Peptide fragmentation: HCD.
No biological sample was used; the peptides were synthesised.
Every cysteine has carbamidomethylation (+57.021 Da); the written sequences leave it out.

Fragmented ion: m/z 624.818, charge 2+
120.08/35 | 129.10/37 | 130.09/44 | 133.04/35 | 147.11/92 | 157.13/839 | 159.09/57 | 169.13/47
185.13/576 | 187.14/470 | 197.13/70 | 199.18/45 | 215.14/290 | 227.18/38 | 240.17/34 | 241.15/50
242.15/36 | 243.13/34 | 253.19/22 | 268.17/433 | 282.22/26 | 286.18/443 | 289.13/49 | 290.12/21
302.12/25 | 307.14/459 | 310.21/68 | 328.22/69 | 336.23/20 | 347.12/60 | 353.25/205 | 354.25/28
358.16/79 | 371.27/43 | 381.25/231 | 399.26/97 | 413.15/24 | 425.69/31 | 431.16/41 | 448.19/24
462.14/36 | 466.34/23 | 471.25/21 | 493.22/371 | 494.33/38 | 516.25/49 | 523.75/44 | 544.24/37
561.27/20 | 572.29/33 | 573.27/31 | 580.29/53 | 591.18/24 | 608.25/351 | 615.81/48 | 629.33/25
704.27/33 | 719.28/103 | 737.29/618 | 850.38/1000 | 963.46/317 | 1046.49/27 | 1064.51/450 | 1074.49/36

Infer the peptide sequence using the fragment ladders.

The precursor sits at m/z 624.818 with charge 2+, so the neutral mass is 1247.621 Da.

y series (read from the C-terminus; start 19.018, water plus a proton):
y1 147.11: +128.09 = K
y2 307.14: +160.03 = C(+57.02)
y3 493.22: +186.08 = W
y4 608.25: +115.03 = D
y5 737.29: +129.04 = E
y6 850.38: +113.09 = L/I
y7 963.46: +113.08 = L/I
y8 1064.51: +101.05 = T
Delta mass, final y ion to intact peptide (MH+): 184.12 = a gap (could be A + L/I, in either order)

b ladder from the N-terminus, baseline proton = 1.007:
b2 185.13: +184.12 = a gap (could be A + L/I, in either order)
b3 286.18: +101.05 = T
b4 399.26: +113.08 = L/I

Together the steps give <gap 184.12>TLLEDWCK, with each open stretch written as its mass. Each L may be isoleucine.

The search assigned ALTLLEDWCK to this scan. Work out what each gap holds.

The gap of 184.12 is AL, calculated 184.121.
Whole peptide: calculated 1247.622 Da, measured 1247.621.

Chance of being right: 99%
Peak annotations: y6+ (850.38), a2+ (157.13), y5+ (737.29), b2+ (185.13), int. LT-CO (187.14), y2+ (307.14), y8+ (1064.51), b3+ (286.18), b3-H2O+ (268.17), y3+ (493.22), y4+ (608.25), y7+ (963.46), int. LT (215.14), b4-H2O+ (381.25), y5-H2O+ (719.28), b4+ (399.26), y1+ (147.11), int. LED (358.16), int. LT-H2O (197.13), int. LTL (328.22), int. LTL-H2O (310.21), int. WC (347.12), imm. W (159.09), y9-H2O++ (580.29), y2-H2O+ (289.13), p-H2O++ (615.81), int. LL-CO (199.18), y1-NH3+ (130.09), y8-H2O++ (523.75), a4+ (371.27), int. EDW (431.16), b5-H2O+ (494.33), int. LL (227.18), int. LEDW (544.24), y1-H2O+ (129.10), int. DWC (462.14), imm. C(cam) (133.04), int. LE (243.13), y6++ (425.69), y8-H2O+ (1046.49), int. DW (302.12), int. EDW-H2O (413.15), int. EDWC (591.18), y2-NH3+ (290.12), int. LLED (471.25)